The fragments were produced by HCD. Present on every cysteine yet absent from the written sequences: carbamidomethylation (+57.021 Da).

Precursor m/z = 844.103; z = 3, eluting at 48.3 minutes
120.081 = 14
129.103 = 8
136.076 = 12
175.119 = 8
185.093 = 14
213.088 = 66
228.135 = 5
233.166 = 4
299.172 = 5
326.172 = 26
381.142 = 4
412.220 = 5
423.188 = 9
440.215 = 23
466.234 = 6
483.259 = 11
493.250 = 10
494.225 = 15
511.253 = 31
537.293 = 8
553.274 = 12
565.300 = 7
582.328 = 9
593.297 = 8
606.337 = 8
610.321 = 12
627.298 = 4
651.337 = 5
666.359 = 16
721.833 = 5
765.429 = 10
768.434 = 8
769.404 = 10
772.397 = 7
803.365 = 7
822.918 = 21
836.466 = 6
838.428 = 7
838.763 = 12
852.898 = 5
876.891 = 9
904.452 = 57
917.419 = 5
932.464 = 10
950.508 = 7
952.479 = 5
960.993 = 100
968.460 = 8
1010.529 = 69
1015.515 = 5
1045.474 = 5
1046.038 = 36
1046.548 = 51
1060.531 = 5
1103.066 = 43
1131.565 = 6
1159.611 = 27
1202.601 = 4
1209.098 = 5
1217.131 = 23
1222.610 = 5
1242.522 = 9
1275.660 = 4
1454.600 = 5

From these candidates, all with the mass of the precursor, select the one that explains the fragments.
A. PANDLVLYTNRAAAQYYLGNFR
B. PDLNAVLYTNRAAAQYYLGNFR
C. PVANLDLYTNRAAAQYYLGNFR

Option B.

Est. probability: 99%
Peak annotations: {"y16^2+": 960.99, "y17^2+": 1010.53, "b2": 213.09, "y15^2+": 904.45, "y18^2+ isotope": 1046.55, "y19^2+": 1103.07, "y18^2+": 1046.04, "b5": 511.25, "y20^2+": 1159.61, "b3": 326.17, "y21^2+": 1217.13, "b4": 440.22, "y14^2+": 822.92, "b5-17": 494.23, "F immonium": 120.08, "a2": 185.09, "b6": 610.32, "precursor-17^3+ isotope": 838.76, "Y immonium": 136.08, "a5": 483.26, "y6": 769.40, "y7": 932.46, "y4": 493.25, "b4-17": 423.19, "a6": 582.33, "b6-17": 593.30, "y1": 175.12, "y5": 606.34, "precursor-17^3+": 838.43, "y13^2+": 772.40, "y9": 1131.57, "int LNA": 299.17, "y16-17^2+": 952.48, "y8": 1060.53, "a4": 412.22, "int LN": 228.14, "y10": 1202.60}